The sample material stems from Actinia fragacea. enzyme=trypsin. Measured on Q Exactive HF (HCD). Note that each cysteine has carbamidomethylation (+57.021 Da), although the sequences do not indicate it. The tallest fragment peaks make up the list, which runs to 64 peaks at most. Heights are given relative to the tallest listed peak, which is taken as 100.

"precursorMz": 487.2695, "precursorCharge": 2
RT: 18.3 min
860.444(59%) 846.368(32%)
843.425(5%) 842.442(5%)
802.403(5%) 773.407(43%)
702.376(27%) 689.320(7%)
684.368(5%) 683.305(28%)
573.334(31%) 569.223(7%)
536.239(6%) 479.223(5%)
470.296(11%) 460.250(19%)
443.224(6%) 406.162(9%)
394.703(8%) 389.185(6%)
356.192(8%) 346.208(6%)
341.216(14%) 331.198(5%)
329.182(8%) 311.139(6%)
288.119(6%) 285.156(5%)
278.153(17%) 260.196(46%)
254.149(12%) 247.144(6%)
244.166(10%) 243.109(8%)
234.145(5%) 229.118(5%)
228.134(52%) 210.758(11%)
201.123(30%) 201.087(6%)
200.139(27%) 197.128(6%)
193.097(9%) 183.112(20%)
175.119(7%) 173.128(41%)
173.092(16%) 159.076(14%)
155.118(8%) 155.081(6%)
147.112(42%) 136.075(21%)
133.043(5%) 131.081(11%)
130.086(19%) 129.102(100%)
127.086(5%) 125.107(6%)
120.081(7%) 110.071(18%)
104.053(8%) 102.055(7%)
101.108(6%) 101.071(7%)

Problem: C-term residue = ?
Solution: Lysine, written K.

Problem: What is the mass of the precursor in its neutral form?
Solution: 972.524 Da, obtained as 2 × (m/z − 1.00728).

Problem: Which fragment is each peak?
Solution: 101.071 -> immonium Q, 101.108 -> immonium K, 102.055 -> immonium E, 129.102 -> y1-H2O, 130.086 -> y1-NH3, 147.112 -> y1, 173.128 -> a2, 183.112 -> b2-H2O, 200.139 -> y2-H2O, 201.123 -> b2, 244.166 -> a3, 254.149 -> b3-H2O, 288.119 -> internal SAE, 329.182 -> y3-NH3, 346.208 -> y3, 356.192 -> internal LNQ, 443.224 -> y4-NH3, 460.250 -> y4, 573.334 -> y5, 684.368 -> y6-H2O, 702.376 -> y6, 773.407 -> y7, 842.442 -> y8-H2O, 843.425 -> y8-NH3, 860.444 -> y8

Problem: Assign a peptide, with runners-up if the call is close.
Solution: LSAELNQAK, 99%

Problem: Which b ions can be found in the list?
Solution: b2.

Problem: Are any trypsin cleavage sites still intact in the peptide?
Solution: None.

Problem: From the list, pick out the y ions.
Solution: y1, y3, y4, y5, y6, y7 and y8.

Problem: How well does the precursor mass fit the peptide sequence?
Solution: Calc. m/z 487.2693, error +0.4 ppm.